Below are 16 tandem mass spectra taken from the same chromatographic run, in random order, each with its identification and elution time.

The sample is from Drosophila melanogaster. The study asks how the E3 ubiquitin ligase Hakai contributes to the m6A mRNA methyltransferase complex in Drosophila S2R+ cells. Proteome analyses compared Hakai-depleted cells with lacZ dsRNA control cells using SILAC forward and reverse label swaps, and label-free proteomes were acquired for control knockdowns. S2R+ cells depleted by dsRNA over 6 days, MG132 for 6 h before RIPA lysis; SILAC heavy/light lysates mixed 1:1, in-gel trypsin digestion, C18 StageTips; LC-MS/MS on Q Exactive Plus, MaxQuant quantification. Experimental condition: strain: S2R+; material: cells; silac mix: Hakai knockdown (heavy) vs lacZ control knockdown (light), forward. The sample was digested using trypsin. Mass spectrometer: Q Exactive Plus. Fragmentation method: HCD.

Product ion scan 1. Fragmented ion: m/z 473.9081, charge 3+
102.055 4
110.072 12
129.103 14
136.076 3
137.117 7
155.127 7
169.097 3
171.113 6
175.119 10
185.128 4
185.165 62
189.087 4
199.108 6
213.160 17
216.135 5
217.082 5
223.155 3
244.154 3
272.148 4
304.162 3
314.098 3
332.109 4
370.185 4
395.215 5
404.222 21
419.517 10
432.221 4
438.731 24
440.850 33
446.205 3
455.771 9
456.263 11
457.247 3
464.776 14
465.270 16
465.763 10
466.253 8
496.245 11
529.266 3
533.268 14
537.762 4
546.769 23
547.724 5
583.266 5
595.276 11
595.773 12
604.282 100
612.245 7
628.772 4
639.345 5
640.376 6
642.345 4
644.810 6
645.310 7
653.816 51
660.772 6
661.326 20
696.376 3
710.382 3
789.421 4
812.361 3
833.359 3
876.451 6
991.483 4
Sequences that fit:
1) IVDTDSKQTQER - 0.99
Assigned peaks:
604.282 → y10++
185.165 → a2
653.816 → y11++
438.731 → y7++
546.769 → y9++
661.326 → y5
213.160 → b2
533.268 → y4
595.773 → y10-NH3++
496.245 → y8++
595.276 → y10-H2O++
175.119 → y1
645.310 → y11-H2O++ iso1
876.451 → y7
644.810 → y11-H2O++
216.135 → internal-SK
217.082 → internal-DT
395.215 → y6++
789.421 → y6
537.762 → y9-H2O++
102.055 → E immonium
991.483 → y8
432.221 → y3
189.087 → internal-DT-CO
332.109 → internal-DTD
314.098 → internal-DTD-H2O
304.162 → y2
Retention time: 14.1 min

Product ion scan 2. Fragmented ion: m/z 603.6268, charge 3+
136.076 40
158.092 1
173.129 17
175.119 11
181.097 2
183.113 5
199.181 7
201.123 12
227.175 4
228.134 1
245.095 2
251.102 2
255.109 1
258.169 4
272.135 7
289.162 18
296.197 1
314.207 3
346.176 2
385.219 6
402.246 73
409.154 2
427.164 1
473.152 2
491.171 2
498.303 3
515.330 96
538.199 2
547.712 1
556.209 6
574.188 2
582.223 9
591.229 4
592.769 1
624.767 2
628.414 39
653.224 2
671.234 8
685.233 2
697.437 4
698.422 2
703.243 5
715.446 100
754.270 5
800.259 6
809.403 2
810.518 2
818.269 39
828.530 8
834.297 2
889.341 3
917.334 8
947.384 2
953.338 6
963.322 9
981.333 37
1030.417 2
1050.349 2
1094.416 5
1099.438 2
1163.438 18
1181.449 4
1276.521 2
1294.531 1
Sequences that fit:
1) M[Oxidation]PC[Nethylmaleimide]TEDYLSLILNR - 0.95
Assigned peaks:
715.446 → y6
515.330 → y4
402.246 → y3
136.076 → Y immonium
628.414 → y5
818.269 → b6
981.333 → b7
1163.438 → b9-H2O
289.162 → y2
173.129 → internal-LS-CO
201.123 → internal-LS
175.119 → y1
963.322 → b7-H2O
828.530 → y7
917.334 → b7-CH4SO
671.234 → internal-PC[Nethylmaleimide]TED
199.181 → internal-LI-CO
272.135 → y2-NH3
800.259 → b6-H2O
556.209 → internal-PC[Nethylmaleimide]TE
953.338 → a7
385.219 → y3-NH3
703.243 → b5
1094.416 → b8
754.270 → b6-CH4SO
183.113 → internal-LS-H2O
1181.449 → b9
227.175 → internal-LI
258.169 → y4++
697.437 → y6-H2O
498.303 → y4-NH3
314.207 → internal-LSL
698.422 → y6-NH3
834.297 → internal-PC[Nethylmaleimide]TEDY
245.095 → b2
473.152 → b3
409.154 → b3-CH4SO
181.097 → b2-CH4SO
810.518 → y7-H2O
1030.417 → b8-CH4SO
1276.521 → b10-H2O
685.233 → b5-H2O
158.092 → y1-NH3
296.197 → internal-LSL-H2O
427.164 → internal-PC[Nethylmaleimide]T
1294.531 → b10
228.134 → internal-LN
Retention time: 150.7 min

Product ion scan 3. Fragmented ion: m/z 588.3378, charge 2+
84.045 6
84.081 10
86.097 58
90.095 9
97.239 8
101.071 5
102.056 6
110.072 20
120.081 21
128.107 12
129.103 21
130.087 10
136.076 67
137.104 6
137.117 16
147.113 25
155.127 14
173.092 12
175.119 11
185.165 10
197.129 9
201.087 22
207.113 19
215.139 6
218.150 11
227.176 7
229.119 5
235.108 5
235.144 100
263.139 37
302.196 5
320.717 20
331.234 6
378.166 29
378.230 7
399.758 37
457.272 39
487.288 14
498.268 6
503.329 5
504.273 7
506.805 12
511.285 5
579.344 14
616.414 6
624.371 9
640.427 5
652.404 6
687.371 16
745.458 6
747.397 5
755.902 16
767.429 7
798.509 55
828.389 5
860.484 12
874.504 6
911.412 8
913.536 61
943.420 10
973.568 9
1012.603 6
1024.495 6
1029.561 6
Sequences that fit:
1) YVDPLKEIAK - 0.99
Assigned peaks:
235.144 → a2
136.076 → Y immonium
913.536 → y8
86.097 → L/I immonium
798.509 → y7
457.272 → y8++
263.139 → b2
399.758 → y7++
378.166 → b3
147.113 → y1
129.103 → y1-H2O
506.805 → y9++
218.150 → y2
130.087 → y1-NH3
84.081 → K-NH3 immonium
652.404 → internal-PLKEIA
84.045 → E-H2O immonium
102.056 → E immonium
1012.603 → y9
331.234 → y3
1029.561 → b9
Retention time: 75.7 min

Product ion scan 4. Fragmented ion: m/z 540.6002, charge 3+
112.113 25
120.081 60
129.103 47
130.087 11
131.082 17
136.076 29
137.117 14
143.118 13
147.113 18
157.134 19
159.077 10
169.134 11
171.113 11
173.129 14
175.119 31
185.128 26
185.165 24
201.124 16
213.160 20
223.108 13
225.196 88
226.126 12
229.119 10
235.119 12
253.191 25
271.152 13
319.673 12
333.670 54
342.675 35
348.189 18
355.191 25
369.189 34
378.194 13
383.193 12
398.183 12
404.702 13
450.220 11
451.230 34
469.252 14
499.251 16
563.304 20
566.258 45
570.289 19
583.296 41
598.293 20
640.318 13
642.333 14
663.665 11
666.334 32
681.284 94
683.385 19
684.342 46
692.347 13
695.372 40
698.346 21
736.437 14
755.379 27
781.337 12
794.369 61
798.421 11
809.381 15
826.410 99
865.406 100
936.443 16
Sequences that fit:
1) RNPTNTAALDDFER - 0.99
Assigned peaks:
865.406 → y7
826.410 → b8
681.284 → y5
794.369 → y6
120.081 → F immonium
333.670 → b6-H2O++
684.342 → b6
566.258 → y4
583.296 → b5
342.675 → b6++
451.230 → y3
369.189 → b7-H2O++
666.334 → b6-H2O
175.119 → y1
755.379 → b7
185.128 → internal-AL
157.134 → internal-AL-CO
201.124 → internal-LD-CO
936.443 → y8
469.252 → b4
378.194 → b7++
404.702 → b8-H2O++
271.152 → b2
226.126 → b4-H2O++
798.421 → a8
229.119 → internal-LD
Retention time: 58.1 min

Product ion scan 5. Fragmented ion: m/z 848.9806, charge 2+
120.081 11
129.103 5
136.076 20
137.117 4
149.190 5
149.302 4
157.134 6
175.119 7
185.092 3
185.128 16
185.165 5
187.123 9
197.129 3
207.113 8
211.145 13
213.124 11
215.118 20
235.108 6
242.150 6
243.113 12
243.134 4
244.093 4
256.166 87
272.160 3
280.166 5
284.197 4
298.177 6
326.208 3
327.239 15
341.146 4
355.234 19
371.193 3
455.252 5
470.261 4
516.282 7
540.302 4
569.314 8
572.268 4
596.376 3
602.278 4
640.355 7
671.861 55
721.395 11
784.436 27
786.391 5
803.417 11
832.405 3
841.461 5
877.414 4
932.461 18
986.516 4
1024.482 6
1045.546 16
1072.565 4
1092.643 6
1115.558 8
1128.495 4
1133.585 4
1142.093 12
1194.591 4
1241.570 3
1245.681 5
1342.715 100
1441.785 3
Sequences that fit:
1) AAIVPSLIEYAGTHVR - 0.90
Assigned peaks:
1342.715 → y12
256.166 → b3
671.861 → y12++
136.076 → Y immonium
355.234 → b4
932.461 → y8
1045.546 → y9
185.128 → internal-AI
327.239 → a4
721.395 → y13++
803.417 → y7
207.113 → internal-YA-CO
569.314 → y5
640.355 → y6
175.119 → y1
235.108 → internal-YA
157.134 → internal-AI-CO
298.177 → internal-PSL
786.391 → y7-NH3
280.166 → internal-PSL-H2O
243.134 → internal-IE
284.197 → internal-AIV
540.302 → internal-PSLIE
1441.785 → y13
185.092 → internal-PS
197.129 → internal-VP
Retention time: 124.3 min

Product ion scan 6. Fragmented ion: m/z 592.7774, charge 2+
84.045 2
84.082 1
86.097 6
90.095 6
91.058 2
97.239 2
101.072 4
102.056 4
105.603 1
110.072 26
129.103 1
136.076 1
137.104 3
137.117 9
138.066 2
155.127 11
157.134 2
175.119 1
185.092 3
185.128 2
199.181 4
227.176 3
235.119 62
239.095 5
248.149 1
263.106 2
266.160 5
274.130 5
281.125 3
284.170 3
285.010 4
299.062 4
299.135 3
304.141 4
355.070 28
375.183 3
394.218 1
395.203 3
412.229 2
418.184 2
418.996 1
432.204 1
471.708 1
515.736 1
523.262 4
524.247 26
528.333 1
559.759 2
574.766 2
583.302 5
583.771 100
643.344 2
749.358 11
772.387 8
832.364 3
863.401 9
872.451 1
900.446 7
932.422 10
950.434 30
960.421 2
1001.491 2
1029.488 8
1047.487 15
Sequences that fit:
1) HPSNPEGYAGR - 0.99
Assigned peaks:
583.771 → parent-H2O++
235.119 → b2
950.434 → y9
524.247 → y10++
110.072 → H immonium
1047.487 → y10
749.358 → y7
932.422 → y9-H2O
863.401 → y8
523.262 → y5
304.141 → b3-H2O
102.056 → E immonium
299.135 → internal-PSN
281.125 → internal-PSN-H2O
185.092 → internal-PS
375.183 → y7++
84.045 → E-H2O immonium
418.184 → b4-H2O
175.119 → y1
136.076 → Y immonium
515.736 → y10-NH3++
432.204 → y8++
Retention time: 19.1 min

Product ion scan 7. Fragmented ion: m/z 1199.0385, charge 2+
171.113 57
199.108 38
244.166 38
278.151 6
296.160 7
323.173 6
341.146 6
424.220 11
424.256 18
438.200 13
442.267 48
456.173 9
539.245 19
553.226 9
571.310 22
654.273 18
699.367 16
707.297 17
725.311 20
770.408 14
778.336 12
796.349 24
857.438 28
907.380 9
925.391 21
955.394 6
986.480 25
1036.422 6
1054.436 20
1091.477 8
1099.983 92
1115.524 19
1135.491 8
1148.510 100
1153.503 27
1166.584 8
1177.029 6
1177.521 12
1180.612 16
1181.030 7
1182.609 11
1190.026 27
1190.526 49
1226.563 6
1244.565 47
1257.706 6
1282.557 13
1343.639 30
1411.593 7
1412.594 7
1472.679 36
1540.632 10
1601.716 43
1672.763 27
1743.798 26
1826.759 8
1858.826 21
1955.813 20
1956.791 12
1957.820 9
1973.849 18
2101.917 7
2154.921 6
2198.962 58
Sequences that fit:
1) TPPQDDAAEEVEEESAQEPTPK - 0.99
Assigned peaks:
1148.510 → y21++
1099.983 → y20++
2198.962 → y20
171.113 → a2
1190.526 → parent-NH3++
442.267 → y4
1244.565 → y11
1601.716 → y14
244.166 → y2
199.108 → b2
1472.679 → y13
1343.639 → y12
857.438 → y8
1190.026 → parent-H2O++
1672.763 → y15
1153.503 → b11
1743.798 → y16
986.480 → y9
796.349 → b8
571.310 → y5
1858.826 → y17
925.391 → b9
725.311 → b7
1955.813 → b18
1054.436 → b10
1115.524 → y10
539.245 → b5
424.256 → y4-H2O
1973.849 → y18
654.273 → b6
707.297 → b7-H2O
699.367 → y6
770.408 → y7
438.200 → internal-PPQD
1282.557 → b12
778.336 → b8-H2O
424.220 → b4
1540.632 → b14
553.226 → internal-PPQDD
907.380 → b9-H2O
456.173 → internal-PQDD
1091.477 → y20-NH3++
1135.491 → b11-H2O
1826.759 → b17
1412.594 → b13 iso1
2101.917 → y19
296.160 → b3
1411.593 → b13
1036.422 → b10-H2O
1226.563 → y11-H2O
278.151 → b3-H2O
341.146 → internal-PQD
323.173 → internal-PPQ
Retention time: 75.1 min

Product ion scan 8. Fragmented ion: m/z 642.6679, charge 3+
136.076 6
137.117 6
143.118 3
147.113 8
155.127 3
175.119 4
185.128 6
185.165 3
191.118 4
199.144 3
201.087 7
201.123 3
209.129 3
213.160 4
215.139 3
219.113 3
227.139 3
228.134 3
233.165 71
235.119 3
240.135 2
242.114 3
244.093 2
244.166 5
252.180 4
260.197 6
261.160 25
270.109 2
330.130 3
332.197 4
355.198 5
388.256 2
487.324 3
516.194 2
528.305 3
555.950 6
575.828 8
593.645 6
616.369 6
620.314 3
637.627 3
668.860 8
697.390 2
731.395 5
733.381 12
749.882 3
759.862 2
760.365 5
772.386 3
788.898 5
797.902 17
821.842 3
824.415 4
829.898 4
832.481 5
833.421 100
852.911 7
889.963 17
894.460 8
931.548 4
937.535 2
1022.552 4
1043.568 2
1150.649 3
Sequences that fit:
1) FLAEEADKKYDEVQLK - 0.99
Assigned peaks:
833.421 → y14++
233.165 → a2
261.160 → b2
797.902 → y13++
889.963 → y15++
733.381 → y12++
894.460 → y7
575.828 → y9++
668.860 → y11++
147.113 → y1
201.087 → internal-AE
555.950 → y14+++
593.645 → y15+++
136.076 → Y immonium
616.369 → y5
185.128 → internal-LA
260.197 → y2
244.166 → y4++
788.898 → y13-H2O++
731.395 → y6
332.197 → b3
824.415 → y14-H2O++
1022.552 → y8
228.134 → internal-VQ
487.324 → y4
330.130 → internal-AEE
1150.649 → y9
388.256 → y3
Retention time: 70.1 min

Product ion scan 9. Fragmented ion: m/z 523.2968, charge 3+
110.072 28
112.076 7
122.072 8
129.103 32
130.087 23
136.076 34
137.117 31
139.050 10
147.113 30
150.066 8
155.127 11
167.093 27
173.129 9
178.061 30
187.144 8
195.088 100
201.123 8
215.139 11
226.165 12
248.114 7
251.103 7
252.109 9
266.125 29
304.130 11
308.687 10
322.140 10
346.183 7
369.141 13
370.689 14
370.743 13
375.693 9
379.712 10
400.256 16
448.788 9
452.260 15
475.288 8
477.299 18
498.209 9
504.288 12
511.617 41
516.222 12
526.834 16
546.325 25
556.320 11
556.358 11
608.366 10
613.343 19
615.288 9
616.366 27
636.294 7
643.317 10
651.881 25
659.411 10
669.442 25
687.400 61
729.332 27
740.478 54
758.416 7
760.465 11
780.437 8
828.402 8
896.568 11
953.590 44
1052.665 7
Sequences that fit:
1) GHASYVGGVALRPGVK - 0.99
Assigned peaks:
195.088 → b2
687.400 → y14++
740.478 → y7
953.590 → y10
136.076 → Y immonium
129.103 → y1-H2O
147.113 → y1
266.125 → b3
110.072 → H immonium
729.332 → b8
167.093 → a2
669.442 → y6
651.881 → y13++
130.087 → y1-NH3
477.299 → y10++
400.256 → y4
526.834 → y11++
370.743 → y7++
504.288 → y15+++
516.222 → b5
896.568 → y9
304.130 → internal-ASY-H2O
556.358 → y5
608.366 → y12++
322.140 → internal-ASY
448.788 → y9++
498.209 → b5-H2O
615.288 → b6
828.402 → b9
251.103 → internal-SY
1052.665 → y11
248.114 → b3-H2O
Retention time: 47.2 min

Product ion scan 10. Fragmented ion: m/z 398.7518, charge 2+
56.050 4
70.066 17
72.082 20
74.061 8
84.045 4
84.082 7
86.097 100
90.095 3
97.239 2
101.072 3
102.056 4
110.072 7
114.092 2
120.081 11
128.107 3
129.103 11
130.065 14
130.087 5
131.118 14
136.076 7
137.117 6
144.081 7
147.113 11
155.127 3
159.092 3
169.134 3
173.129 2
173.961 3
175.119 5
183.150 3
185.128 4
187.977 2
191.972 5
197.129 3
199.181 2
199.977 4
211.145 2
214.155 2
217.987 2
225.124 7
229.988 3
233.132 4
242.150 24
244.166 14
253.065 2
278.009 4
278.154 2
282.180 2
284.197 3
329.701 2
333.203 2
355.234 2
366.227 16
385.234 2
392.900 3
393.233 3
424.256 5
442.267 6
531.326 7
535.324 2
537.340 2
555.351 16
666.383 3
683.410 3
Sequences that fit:
1) LQLPTPK - 0.98
Assigned peaks:
86.097 → L/I immonium
242.150 → b2
70.066 → P immonium
555.351 → y5
244.166 → y2
147.113 → y1
129.103 → y1-H2O
74.061 → T immonium
84.082 → K-NH3 immonium
225.124 → b2-NH3
442.267 → y4
424.256 → y4-H2O
130.087 → y1-NH3
84.045 → Q-NH3 immonium
101.072 → Q immonium
666.383 → y6-NH3
683.410 → y6
183.150 → internal-LP-CO
333.203 → y6-H2O++
355.234 → b3
211.145 → internal-LP
214.155 → a2
535.324 → b5-H2O
537.340 → y5-H2O
Retention time: 59.7 min

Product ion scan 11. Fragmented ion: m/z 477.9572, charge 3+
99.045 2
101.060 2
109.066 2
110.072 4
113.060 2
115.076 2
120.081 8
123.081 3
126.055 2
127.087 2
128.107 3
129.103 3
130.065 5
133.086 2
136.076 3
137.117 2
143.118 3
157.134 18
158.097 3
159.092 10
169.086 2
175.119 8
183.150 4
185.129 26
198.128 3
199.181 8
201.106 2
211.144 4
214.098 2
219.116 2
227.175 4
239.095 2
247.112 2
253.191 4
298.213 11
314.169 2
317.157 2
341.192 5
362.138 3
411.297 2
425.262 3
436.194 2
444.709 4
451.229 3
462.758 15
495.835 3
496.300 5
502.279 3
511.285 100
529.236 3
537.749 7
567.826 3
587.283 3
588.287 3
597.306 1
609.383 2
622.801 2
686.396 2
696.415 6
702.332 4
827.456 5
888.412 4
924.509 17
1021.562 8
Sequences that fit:
1) LAILPPMSLALHR - 0.99
Assigned peaks:
511.285 → y9++
185.129 → b2
157.134 → a2
924.509 → y8
462.758 → y8++
298.213 → b3
1021.562 → y9
175.119 → y1
199.181 → internal-IL-CO
696.415 → y6
496.300 → y4
827.456 → y7
227.175 → internal-IL
110.072 → H immonium
183.150 → internal-LP-CO
211.144 → internal-LP
425.262 → y3
567.826 → y10++
502.279 → y9-H2O++
609.383 → y5
411.297 → b4
597.306 → internal-PPMSLA
Retention time: 124.2 min

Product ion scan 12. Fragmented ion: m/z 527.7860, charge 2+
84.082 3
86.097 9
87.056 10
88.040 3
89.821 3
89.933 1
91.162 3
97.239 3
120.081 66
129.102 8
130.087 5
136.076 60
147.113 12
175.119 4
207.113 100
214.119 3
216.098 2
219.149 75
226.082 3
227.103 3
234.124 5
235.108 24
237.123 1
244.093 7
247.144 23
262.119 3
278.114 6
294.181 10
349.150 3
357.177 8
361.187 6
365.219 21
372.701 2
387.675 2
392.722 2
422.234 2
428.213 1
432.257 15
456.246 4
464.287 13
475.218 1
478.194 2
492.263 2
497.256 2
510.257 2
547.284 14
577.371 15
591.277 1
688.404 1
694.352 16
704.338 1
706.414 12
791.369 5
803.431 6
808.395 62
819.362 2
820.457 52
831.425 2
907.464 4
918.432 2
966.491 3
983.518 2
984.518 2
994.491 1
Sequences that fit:
1) AYNELVAFK - 0.99
Assigned peaks:
207.113 → a2
120.081 → F immonium
136.076 → Y immonium
820.457 → y7
235.108 → b2
365.219 → y3
577.371 → y5
464.287 → y4
706.414 → y6
147.113 → y1
294.181 → y2
87.056 → N immonium
86.097 → L/I immonium
357.177 → internal-NEL
129.102 → y1-H2O
244.093 → internal-NE
803.431 → y7-NH3
278.114 → internal-YN
130.087 → y1-NH3
456.246 → internal-NELV
84.082 → K-NH3 immonium
349.150 → b3
226.082 → internal-NE-H2O
966.491 → y8-NH3
478.194 → b4
216.098 → internal-NE-CO
492.263 → y8++
984.518 → y8 iso1
983.518 → y8
688.404 → y6-H2O
591.277 → b5
Probable co-eluting peptide: FVNFDGSLR, 2+, precursor 527.77. Ions: y1 175.119, b2 247.144, b3 361.187, y4 432.257, y5 547.284, y6 694.352, y7 808.395, y8 907.464
Retention time: 80.8 min

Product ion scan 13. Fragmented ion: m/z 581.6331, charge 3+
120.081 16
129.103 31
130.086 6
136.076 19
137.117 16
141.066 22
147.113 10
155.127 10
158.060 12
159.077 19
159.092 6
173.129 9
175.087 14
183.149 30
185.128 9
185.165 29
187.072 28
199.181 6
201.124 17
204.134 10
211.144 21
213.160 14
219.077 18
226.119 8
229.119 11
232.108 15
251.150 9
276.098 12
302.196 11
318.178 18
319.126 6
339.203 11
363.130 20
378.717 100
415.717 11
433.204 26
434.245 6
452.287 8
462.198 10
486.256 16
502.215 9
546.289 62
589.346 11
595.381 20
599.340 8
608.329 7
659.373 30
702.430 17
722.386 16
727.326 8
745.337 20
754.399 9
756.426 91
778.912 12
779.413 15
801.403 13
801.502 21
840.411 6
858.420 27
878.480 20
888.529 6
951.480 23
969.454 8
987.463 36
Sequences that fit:
1) ADSDLKDLEPLIDNGK - 0.99
Assigned peaks:
378.717 → y7++
756.426 → y7
546.289 → y5
987.463 → b9
129.103 → y1-H2O
183.149 → internal-PL-CO
659.373 → y6
187.072 → b2
858.420 → b8
433.204 → y4
211.144 → internal-PL
745.337 → b7
159.077 → a2
318.178 → y3
201.124 → internal-DL-CO
486.256 → internal-KDLE
779.413 → y14++ iso1
778.912 → y14++
229.119 → internal-DL
147.113 → y1
204.134 → y2
502.215 → b5
727.326 → b7-H2O
969.454 → b9-H2O
130.086 → y1-NH3
840.411 → b8-H2O
Retention time: 98.1 min

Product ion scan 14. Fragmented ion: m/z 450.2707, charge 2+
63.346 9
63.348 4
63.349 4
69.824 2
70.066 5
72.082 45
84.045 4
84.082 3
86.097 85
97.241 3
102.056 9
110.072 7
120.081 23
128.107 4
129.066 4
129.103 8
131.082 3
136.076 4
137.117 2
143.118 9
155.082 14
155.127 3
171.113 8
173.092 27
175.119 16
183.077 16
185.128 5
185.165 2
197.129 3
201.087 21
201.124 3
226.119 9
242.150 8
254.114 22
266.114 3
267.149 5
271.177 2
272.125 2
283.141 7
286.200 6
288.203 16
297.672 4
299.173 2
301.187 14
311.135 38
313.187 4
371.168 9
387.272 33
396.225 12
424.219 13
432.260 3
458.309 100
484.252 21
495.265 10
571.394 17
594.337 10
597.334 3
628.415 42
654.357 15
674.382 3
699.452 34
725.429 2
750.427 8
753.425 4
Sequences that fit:
1) EAAGLAVIR - 0.99
Assigned peaks:
458.309 → y4
86.097 → L/I immonium
72.082 → V immonium
628.415 → y6
311.135 → b4-H2O
699.452 → y7
387.272 → y3
173.092 → a2
254.114 → b3-H2O
201.087 → b2
571.394 → y5
183.077 → b2-H2O
175.119 → y1
288.203 → y2
424.219 → b5-H2O
143.118 → internal-GL-CO
102.056 → a1
242.150 → internal-AGL
171.113 → internal-GL
286.200 → y5++
185.128 → internal-LA
129.066 → internal-AG
84.045 → E-H2O immonium
313.187 → internal-AAGL
271.177 → y2-NH3
272.125 → b3
Retention time: 58.4 min

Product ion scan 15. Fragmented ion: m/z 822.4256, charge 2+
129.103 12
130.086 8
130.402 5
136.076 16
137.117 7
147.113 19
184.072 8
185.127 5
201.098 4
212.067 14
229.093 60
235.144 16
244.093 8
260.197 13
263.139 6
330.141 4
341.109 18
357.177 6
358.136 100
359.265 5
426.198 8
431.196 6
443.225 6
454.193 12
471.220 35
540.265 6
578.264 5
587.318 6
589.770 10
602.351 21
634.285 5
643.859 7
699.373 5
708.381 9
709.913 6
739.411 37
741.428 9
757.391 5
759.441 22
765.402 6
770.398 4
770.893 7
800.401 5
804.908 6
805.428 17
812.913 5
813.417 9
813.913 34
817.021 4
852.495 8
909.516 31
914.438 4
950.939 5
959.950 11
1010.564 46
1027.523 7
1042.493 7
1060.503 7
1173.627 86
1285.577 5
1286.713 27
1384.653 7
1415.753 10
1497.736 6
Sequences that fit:
1) NNEIYTGIHGGEVIK - 0.99
Assigned peaks:
358.136 → b3
1173.627 → y11
229.093 → b2
1010.564 → y10
739.411 → y7
471.220 → b4
813.913 → parent-NH3++
909.516 → y9
1286.713 → y12
602.351 → y6
147.113 → y1
341.109 → b3-NH3
136.076 → Y immonium
212.067 → b2-NH3
260.197 → y2
129.103 → y1-H2O
454.193 → b4-NH3
1415.753 → y13
813.417 → parent-H2O++
708.381 → y13++
244.093 → internal-NE
852.495 → y8
130.086 → y1-NH3
643.859 → y12++
1042.493 → b9
1384.653 → b13
1497.736 → b14
587.318 → y11++
443.225 → a4
765.402 → y14++
357.177 → internal-NEI
1285.577 → b12
634.285 → b5
359.265 → y3
699.373 → y13-H2O++
330.141 → a3
201.098 → a2
Retention time: 66.5 min

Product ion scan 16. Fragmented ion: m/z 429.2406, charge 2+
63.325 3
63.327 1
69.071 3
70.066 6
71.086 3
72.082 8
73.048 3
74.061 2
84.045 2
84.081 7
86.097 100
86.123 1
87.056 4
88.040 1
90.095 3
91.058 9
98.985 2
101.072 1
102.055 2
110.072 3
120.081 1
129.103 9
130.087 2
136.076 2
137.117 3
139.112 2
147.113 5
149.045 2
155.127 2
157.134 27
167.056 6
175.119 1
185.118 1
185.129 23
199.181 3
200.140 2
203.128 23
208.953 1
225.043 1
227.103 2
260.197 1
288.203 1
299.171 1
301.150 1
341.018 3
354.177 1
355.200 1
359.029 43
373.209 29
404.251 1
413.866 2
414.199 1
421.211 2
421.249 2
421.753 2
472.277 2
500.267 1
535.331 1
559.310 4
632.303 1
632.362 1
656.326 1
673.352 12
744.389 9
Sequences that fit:
1) IANSVPEK - 0.99
Assigned peaks:
86.097 → L/I immonium
373.209 → y3
157.134 → a2
185.129 → b2
673.352 → y6
744.389 → y7
129.103 → y1-H2O
72.082 → V immonium
84.081 → K-NH3 immonium
70.066 → P immonium
147.113 → y1
559.310 → y5
87.056 → N immonium
472.277 → y4
227.103 → internal-PE
130.087 → y1-NH3
84.045 → E-H2O immonium
102.055 → E immonium
299.171 → b3
656.326 → y6-NH3
355.200 → y3-H2O
301.150 → internal-NSV
Retention time: 19.9 min